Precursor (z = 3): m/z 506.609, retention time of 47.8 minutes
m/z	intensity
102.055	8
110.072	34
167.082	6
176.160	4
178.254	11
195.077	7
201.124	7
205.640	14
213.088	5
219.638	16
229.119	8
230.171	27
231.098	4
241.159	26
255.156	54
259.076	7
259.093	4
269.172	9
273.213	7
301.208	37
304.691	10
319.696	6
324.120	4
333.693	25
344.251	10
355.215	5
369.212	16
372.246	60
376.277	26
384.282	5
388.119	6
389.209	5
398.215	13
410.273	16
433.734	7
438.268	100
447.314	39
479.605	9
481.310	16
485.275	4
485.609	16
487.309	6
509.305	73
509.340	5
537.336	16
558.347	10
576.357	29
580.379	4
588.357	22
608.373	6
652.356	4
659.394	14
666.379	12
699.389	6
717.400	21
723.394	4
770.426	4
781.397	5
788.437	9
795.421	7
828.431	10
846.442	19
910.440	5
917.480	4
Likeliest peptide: (+229.16)-AHVEEMEK(+229.16)S (confidence 0.95)
PTMs: a TMT 6/10/11-plex tag on the N-terminus and a TMT 6/10/11-plex tag on K8
Monoisotopic mass: 1516.7961 Da
Bonds covered: 5 of 8
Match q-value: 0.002
Protein's organism: Desulfitobacterium hafniense
Measured neutral mass: 1516.805 Da
Order not fixed by the main ion series: M6-S9
Fragment ions:
102.055	8	imm(E)
110.072	34	imm(H)
167.082	6	unknown
176.160	4	unknown
178.254	11	unknown
195.077	7	unknown
201.124	7	unknown
205.640	14	unknown
213.088	5	unknown
219.638	16	b2²⁺
229.119	8	unknown
230.171	27	whole tag
231.098	4	unknown
241.159	26	unknown
255.156	54	unknown
259.076	7	unknown
259.093	4	unknown
269.172	9	b3²⁺
273.213	7	a1
301.208	37	b1
304.691	10	unknown
319.696	6	unknown
324.120	4	unknown
333.693	25	b4²⁺
344.251	10	unknown
355.215	5	unknown
369.212	16	unknown
372.246	60	unknown
376.277	26	unknown
384.282	5	unknown
388.119	6	unknown
389.209	5	b5-H2O²⁺
398.215	13	b5²⁺
410.273	16	a2
433.734	7	unknown
438.268	100	b2
447.314	39	unknown
479.605	9	unknown
481.310	16	unknown
485.275	4	unknown
485.609	16	unknown
487.309	6	unknown
509.305	73	unknown
509.340	5	a3
537.336	16	b3
558.347	10	unknown
576.357	29	unknown
580.379	4	unknown
588.357	22	unknown
608.373	6	unknown
652.356	4	unknown
659.394	14	unknown
666.379	12	b4
699.389	6	unknown
717.400	21	unknown
723.394	4	y4
770.426	4	unknown
781.397	5	unknown
788.437	9	unknown
795.421	7	b5
828.431	10	unknown
846.442	19	unknown
910.440	5	unknown
917.480	4	unknown

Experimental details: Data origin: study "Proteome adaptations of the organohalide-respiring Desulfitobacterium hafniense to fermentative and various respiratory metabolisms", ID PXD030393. The sample was prepared from Desulfitobacterium hafniense DCB-2. The sample: strain: DCB-2; material: cells; extract: OFF-Gel peptide fraction; fraction: 03. Digest: trypsin. Measured on Orbitrap Fusion Lumos (HCD).